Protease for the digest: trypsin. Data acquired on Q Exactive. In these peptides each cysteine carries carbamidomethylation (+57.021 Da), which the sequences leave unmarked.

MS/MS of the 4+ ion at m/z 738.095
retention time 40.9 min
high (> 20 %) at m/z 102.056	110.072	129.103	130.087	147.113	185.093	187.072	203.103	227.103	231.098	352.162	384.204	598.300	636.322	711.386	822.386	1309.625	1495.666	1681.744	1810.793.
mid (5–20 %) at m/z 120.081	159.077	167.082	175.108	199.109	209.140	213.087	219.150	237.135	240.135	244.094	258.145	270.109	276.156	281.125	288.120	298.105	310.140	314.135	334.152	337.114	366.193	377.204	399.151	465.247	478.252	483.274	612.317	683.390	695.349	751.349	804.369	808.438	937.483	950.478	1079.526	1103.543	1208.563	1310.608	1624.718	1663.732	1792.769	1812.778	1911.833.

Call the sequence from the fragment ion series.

Precursor at m/z 738.095 and 4+, hence neutral mass 2948.351 Da.

The y-ion series, read from the C-terminus, with a start of 19.018 (water plus a proton):
y1 147.113: +128.095 = K
y2 276.156: +129.043 = E
y3 377.204: +101.048 = T
y4 478.252: +101.048 = T
y6 636.322: +158.070 = a gap that fits A + S, or G + T (order open)
y7 751.349: +115.027 = D
y8 822.386: +71.037 = A
y9 950.478: +128.092 = K
y10 1079.526: +129.048 = E
y11 1208.563: +129.037 = E
y12 1309.625: +101.062 = T
y 1624.718: +315.093 = residues left unassigned
y 1681.744: +57.026 = G
y 1810.793: +129.049 = E
y 1911.833: +101.040 = T
Remaining mass between the last y ion and MH+: 1037.53 = residues left unassigned

The b ladder begins at 1.007 (a proton) and is read from the N-terminus:
b 384.204: +383.197 = residues left unassigned
b 483.274: +99.070 = V
b 598.300: +115.026 = D
b 711.386: +113.086 = L/I
b 808.438: +97.052 = P
b 937.483: +129.045 = E

Joining the ladders at b 937.483 and y 1911.833: 101.05 = T

So far the sequence reads [383.197 Da]VDLPETTEG[315.093 Da]TEEKAD[158.070 Da]TTEK, with masses in place of the unread parts. Leu and Ile weigh the same, so both are written L.

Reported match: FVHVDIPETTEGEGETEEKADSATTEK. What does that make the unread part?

Gap 383.197 -> FVH (383.196)
Gap 315.093 -> EGE (315.107)
Gap 158.070 -> SA (158.069)
Calculated mass 2948.341 Da; observed 2948.351 Da.

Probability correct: 99%
Explained peaks:
ion	m/z
imm. E	102.056
imm. H	110.072
imm. F	120.081
y1-H2O	129.103
y1-NH3	130.087
y1	147.113
internal SA	159.077
internal TT-CO	175.108
internal TT-H2O	185.093
internal EG	187.072
internal PE-CO	199.109
internal TT	203.103
internal VH-CO	209.140
internal ET-H2O	213.087
a2	219.150
internal PE	227.103
internal ET	231.098
internal VH	237.135
internal GEG	244.094
y2-H2O	258.145
internal TEG-H2O	270.109
y2	276.156
internal TEG	288.120
internal HVD	352.162
b3-H2O	366.193
y3	377.204
b3	384.204
internal HVDI	465.247
y4	478.252
b4	483.274
b5	598.300
y6	636.322
a6	683.390
b6	711.386
y7	751.349
y8-H2O	804.369
b7	808.438
y8	822.386
b8	937.483
y9	950.478
y10	1079.526
y11	1208.563
y12	1309.625
y15	1624.718
y16-H2O	1663.732
y16	1681.744
y17-H2O	1792.769
y17	1810.793
y18	1911.833